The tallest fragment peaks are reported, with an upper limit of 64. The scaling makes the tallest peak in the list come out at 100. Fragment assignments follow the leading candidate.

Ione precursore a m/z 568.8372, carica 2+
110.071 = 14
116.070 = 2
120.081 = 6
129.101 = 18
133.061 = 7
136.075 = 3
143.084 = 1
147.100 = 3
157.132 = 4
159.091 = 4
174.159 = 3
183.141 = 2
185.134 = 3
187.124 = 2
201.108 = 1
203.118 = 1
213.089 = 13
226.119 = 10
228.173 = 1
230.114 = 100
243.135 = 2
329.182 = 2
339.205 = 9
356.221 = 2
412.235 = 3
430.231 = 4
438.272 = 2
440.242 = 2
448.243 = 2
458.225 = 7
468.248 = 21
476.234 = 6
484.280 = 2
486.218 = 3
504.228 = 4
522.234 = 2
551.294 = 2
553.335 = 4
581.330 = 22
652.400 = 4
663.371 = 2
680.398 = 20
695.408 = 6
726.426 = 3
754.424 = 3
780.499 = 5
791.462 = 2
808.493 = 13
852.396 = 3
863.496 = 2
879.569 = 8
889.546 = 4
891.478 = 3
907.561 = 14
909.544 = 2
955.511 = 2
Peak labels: no ion series assigned
Peptide call: no peptide assigned
Neutral mass: 1135.660 Da

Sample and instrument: Peptides were generated by digestion with trypsin.